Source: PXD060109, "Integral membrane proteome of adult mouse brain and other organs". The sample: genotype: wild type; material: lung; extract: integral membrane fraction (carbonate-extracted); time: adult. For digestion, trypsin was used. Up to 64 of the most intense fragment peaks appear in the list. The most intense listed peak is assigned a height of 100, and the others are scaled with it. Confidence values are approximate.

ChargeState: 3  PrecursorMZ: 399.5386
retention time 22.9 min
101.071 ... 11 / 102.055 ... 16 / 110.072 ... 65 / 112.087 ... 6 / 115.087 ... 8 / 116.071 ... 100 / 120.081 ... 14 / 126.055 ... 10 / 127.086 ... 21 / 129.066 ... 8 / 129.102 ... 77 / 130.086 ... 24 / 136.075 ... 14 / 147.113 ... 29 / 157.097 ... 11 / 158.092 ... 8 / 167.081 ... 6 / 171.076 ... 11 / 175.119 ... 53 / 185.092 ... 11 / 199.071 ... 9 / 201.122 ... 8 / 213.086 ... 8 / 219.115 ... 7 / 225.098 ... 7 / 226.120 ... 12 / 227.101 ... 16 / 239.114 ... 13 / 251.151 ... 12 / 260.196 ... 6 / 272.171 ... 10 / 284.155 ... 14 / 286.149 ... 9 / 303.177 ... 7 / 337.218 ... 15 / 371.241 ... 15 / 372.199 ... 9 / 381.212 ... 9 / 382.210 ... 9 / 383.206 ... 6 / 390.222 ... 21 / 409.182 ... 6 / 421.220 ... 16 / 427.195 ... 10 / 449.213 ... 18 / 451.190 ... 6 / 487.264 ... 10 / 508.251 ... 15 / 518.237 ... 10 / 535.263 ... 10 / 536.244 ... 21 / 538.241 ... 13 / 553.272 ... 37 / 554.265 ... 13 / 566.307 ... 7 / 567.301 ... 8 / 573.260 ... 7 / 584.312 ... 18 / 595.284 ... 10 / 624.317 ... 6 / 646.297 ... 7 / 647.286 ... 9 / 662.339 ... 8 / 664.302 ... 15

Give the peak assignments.
175.119 y1 +R, 303.177 y3 +AG, 487.264 y5 +SP, 584.312 y6 +P, 239.114 b2 +HT, 427.195 b4 +TS, 158.092 y1-17, 286.149 y3-17, 383.206 y4-17, 566.307 y6-18, 409.182 b4-18, 508.251 b5-18, 595.284 b6-18, 226.120 internal-PAG, 110.072 immonium H, 112.087 immonium R-17

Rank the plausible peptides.
HTTSVSPSPAGR [0.99]

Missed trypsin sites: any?
None were missed.

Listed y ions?
y1, y3, y5 and y6.

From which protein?
Dedicator of cytokinesis protein 4 (Dock4, P59764), residues 1812 to 1823.